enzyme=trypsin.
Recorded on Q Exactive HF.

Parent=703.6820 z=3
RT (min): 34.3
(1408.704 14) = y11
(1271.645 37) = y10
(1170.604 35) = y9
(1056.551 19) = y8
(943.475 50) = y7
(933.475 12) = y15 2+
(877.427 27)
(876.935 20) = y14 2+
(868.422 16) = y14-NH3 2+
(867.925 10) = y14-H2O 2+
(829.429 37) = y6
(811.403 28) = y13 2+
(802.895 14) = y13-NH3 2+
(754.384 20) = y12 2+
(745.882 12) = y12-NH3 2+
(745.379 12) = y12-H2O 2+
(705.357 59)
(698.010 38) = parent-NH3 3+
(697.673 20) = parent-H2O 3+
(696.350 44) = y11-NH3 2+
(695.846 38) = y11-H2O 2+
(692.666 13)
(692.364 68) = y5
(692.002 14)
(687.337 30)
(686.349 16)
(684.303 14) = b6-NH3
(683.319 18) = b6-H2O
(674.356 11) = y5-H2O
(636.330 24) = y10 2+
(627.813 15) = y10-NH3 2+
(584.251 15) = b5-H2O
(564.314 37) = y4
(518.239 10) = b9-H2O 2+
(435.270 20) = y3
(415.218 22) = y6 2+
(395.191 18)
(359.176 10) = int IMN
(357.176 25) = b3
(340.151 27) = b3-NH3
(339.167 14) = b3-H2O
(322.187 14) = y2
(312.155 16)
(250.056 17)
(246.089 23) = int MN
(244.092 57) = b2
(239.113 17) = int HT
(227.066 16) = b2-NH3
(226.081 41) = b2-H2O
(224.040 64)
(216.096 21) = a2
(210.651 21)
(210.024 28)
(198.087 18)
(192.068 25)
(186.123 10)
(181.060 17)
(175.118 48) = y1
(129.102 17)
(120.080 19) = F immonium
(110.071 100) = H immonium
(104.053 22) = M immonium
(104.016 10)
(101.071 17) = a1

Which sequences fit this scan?
QDIMNVHTNINHQEIFR (prob. 99%)

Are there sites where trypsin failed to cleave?
No.

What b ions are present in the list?
b2 and b3.

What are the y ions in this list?
y1, y2, y3, y4, y5, y6, y7, y8, y9, y10, y11, y12, y13, y14 and y15.

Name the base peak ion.
The signal at m/z 110.071 is annotated H immonium: the immonium ion of histidine.